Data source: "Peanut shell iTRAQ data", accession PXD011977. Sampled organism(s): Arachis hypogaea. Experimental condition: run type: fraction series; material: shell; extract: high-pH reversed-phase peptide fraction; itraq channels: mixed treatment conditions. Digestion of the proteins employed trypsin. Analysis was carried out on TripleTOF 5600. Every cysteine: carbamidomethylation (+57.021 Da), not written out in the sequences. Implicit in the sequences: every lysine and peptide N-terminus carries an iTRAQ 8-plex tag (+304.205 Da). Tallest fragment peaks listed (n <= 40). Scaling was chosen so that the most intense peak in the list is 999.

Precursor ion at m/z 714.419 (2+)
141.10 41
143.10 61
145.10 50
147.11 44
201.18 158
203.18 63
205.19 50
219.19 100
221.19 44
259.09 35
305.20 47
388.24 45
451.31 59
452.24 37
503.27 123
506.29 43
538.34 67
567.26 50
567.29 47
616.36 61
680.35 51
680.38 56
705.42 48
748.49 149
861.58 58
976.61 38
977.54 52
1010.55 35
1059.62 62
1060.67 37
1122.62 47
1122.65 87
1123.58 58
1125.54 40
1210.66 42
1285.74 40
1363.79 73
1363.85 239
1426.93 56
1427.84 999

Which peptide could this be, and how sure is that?
M[+15.9949]DLPISK
Probability correct: 99%
Other candidates: nothing close

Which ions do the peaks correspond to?
451.31	y_1+
538.34	y_2+
748.49	y_4+
861.58	y_5+
976.61	y_6+
452.24	b_1+
567.26	b_2+
680.35	b_3+
977.54	b_6+
503.27	b_2-CH4SO+
705.42	parent-H2O++

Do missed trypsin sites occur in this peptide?
No site was missed.

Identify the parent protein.
Water stress and hypersensitive response domain-containing protein (Ahy_A07g031510, A0A445C427), residues 291 to 297 (shared; other genes: 1).

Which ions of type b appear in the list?
b1, b2, b3 and b6.